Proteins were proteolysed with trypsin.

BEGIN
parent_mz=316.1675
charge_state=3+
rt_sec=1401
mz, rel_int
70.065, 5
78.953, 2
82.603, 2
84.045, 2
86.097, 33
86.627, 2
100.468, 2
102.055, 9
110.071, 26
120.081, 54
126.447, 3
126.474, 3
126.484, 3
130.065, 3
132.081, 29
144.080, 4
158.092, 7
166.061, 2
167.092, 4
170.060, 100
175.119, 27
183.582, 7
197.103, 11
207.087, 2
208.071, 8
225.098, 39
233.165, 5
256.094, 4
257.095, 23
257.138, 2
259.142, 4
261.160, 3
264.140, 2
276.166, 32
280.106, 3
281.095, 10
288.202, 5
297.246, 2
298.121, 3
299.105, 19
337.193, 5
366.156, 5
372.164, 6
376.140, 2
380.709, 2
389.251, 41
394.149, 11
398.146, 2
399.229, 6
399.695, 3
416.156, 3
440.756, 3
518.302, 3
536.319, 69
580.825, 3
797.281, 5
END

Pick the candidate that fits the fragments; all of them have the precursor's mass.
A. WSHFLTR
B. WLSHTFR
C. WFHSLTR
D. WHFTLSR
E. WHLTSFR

WSHFLTR, labeled A.

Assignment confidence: almost certain
Interpreted peaks: 175.119 = y1, 276.166 = y2, 389.251 = y3, 536.319 = y4, 337.193 = y5++, 380.709 = y6++, 158.092 = y1-NH3, 259.142 = y2-NH3, 197.103 = int. SH-CO, 207.087 = int. SH-H2O, 225.098 = int. SH, 233.165 = int. FL-CO, 261.160 = int. FL, 372.164 = int. SHF, 86.097 = imm L/I, 110.071 = imm H, 120.081 = imm F